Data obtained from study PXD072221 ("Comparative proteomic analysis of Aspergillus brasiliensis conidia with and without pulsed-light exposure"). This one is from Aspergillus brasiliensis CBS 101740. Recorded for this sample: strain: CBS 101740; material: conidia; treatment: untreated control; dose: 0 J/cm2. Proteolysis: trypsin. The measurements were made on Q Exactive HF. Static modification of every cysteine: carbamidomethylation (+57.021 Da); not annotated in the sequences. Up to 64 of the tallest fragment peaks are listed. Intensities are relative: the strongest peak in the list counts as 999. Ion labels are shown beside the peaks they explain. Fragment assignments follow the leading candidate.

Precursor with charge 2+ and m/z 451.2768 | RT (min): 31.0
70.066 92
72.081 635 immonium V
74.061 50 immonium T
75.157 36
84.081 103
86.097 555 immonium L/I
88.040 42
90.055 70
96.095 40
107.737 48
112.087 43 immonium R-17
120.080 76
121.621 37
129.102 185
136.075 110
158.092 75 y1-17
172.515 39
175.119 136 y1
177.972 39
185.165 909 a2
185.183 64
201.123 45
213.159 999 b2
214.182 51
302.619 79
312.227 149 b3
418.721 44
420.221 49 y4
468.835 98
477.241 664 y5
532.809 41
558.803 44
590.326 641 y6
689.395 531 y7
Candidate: VLVLGSTGR
ID confidence: 99%
Modified residues: none | Formula: C39H72N12O12 | Precursor mass error: -0.2 ppm | Intensity explained: 80% | Bonds covered: 5 of 8 | From protein: Glutamate synthase [NADH] (ASPBRDRAFT_195651, A0A1L9UMR5) | Observed mass: 900.539 Da